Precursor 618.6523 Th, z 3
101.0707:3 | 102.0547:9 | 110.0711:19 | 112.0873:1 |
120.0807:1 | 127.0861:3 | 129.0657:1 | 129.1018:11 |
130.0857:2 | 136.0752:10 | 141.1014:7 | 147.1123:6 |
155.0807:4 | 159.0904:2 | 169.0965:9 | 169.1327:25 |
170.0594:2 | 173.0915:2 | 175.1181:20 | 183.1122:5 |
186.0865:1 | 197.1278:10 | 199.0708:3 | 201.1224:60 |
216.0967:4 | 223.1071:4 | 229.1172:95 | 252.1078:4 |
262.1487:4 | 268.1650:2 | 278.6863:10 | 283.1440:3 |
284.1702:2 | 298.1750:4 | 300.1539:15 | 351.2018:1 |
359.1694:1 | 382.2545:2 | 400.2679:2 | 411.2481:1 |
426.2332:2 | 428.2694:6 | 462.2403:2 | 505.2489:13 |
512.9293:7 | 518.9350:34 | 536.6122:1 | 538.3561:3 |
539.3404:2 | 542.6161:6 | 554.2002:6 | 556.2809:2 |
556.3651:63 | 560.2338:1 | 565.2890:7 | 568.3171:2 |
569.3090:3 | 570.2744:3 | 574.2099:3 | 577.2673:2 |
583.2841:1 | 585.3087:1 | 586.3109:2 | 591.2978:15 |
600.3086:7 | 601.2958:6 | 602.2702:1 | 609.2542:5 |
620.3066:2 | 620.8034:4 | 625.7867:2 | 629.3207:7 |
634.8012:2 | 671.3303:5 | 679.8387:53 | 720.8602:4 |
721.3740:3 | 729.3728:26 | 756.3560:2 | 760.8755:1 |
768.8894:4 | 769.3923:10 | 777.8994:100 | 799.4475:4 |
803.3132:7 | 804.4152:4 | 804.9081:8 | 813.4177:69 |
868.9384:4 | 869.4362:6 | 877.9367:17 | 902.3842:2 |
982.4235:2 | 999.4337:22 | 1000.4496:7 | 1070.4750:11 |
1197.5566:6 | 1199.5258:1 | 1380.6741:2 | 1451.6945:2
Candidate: VEAPVTQNSEQDKPRR - firm, 99%
Modifications: none
Precursor mass error: -2.2 ppm
Share of listed intensity explained: 74%
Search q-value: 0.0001
Source protein: Ribonuclease E (rne, Q9KQG8)
Order taken from the database: N8-E10, Q11-D12, P14-R15
Annotation: 101.0707 imm(Q); 102.0547 imm(E); 112.0873 imm(R-NH3); 141.1014 internal AP-CO; 169.0965 internal AP; 169.1327 internal PV-CO; 175.1181 y1; 197.1278 internal PV; 201.1224 a2; 229.1172 b2; 268.1650 internal APV; 278.6863 y4++; 298.1750 internal PVT; 300.1539 b3; 382.2545 internal KPR; 411.2481 y3-NH3; 426.2332 internal PVTQ; 428.2694 y3; 518.9350 y13+++; 538.3561 y4-H2O; 539.3404 y4-NH3; 542.6161 y14+++; 556.2809 y9-H2O++; 556.3651 y4; 565.2890 y9++; 620.3066 y10-H2O++; 620.8034 y10-NH3++; 629.3207 y10++; 671.3303 y11-NH3++; 679.8387 y11++; 720.8602 y12-NH3++; 729.3728 y12++; 768.8894 y13-H2O++; 769.3923 y13-NH3++; 777.8994 y13++; 799.4475 y6; 804.4152 y14-H2O++; 804.9081 y14-NH3++; 813.4177 y14++; 868.9384 y15-H2O++; 869.4362 y15-H2O++ isotope; 877.9367 y15++

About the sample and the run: Species of origin: Vibrio cholerae O1 biovar El Tor str. N16961. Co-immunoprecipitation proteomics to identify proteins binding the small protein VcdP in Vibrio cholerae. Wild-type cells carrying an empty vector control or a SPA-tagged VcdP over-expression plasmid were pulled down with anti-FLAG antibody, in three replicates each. Enzymatic digestion was performed using trypsin. MS/MS on Q Exactive Plus, fragmentation by HCD.